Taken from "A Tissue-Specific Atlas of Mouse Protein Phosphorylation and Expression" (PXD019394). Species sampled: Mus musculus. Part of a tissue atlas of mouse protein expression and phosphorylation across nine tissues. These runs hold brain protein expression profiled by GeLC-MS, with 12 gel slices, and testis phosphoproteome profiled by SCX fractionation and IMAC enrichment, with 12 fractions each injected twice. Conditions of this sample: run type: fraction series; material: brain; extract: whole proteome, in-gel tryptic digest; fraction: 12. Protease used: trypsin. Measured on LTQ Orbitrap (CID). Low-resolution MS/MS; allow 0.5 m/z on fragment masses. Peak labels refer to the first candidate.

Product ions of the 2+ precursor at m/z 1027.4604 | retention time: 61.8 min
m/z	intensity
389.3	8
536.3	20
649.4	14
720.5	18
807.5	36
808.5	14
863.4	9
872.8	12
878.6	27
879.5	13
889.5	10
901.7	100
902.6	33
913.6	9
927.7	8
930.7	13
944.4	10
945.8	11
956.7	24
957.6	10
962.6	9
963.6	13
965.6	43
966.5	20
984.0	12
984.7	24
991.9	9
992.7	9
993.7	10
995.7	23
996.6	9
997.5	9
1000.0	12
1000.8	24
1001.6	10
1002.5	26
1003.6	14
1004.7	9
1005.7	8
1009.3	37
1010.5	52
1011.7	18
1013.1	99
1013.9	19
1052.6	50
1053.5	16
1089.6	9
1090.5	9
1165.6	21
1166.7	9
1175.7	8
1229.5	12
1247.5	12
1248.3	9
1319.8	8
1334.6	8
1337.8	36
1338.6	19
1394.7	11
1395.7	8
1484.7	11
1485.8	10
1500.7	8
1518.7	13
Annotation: 389.3 = y4, 536.3 = y5, 649.4 = y6, 720.5 = y7, 807.5 = y8, 878.6 = y9, 965.6 = y10, 1052.6 = y11, 1165.6 = y12, 1337.8 = y14, 1484.7 = y15, 889.5 = b7, 1002.5 = b8, 1089.6 = b9, 1247.5 = b11, 1334.6 = b12, 1518.7 = b14, 1500.7 = b14-H2O, 808.5 = y8 isotope, 879.5 = y9 isotope, 966.5 = y10 isotope, 1003.6 = b8 isotope, 1053.5 = y11 isotope, 1166.7 = y12 isotope, 1338.6 = y14 isotope, 1485.8 = y15 isotope
Peptide: YFD(cam)SFGDLSSASAIM(ox)GNAK (55%) / (cam)-YFDSFGDLSSASAIM(ox)GNAK (10%) / YFDSFGD(cam)LSSASAIM(ox)GNAK (10%)
Localization is not certain.
Neutral mass: 2052.906 Da